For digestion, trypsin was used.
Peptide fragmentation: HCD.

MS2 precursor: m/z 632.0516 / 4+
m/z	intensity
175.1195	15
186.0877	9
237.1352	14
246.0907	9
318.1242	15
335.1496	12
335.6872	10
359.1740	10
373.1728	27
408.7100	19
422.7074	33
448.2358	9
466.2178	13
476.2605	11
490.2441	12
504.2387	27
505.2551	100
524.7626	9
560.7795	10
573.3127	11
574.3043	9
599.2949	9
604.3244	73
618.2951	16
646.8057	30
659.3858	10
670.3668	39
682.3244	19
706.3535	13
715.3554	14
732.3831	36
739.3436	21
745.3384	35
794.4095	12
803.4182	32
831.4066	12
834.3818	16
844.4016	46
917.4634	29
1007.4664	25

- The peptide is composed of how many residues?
  The peptide is 23 residues long.

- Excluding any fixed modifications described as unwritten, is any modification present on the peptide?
  Yes. Mods: carbamidomethylation on C22.

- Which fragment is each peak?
  y1 +R = 175.1195; y2 +C[Carbamidomethyl] = 335.1496; y3 +L = 448.2358; y4 +G = 505.2551; y5 +V = 604.3244; y6 +Q = 732.3831; y7 +A = 803.4182; y8 +N = 917.4634; b2 +VH = 237.1352; b7 = 745.3384; b7^2 = 373.1728; b8 +V = 844.4016; b8^2 = 422.7074; b9 +Y = 1007.4664; b9^2 = 504.2387; b10^2 +L = 560.7795; b11^2 +D = 618.2951; b12^2 +G = 646.8057; b13^2 +A = 682.3244; b14^2 +N = 739.3436; y2-17 = 318.1242; y6-17 = 715.3554; GQ internal = 186.0877; NM internal = 246.0907

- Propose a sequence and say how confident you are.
  VHEHGGQVYLDGANMNAQVGLC[Carbamidomethyl]R 0.99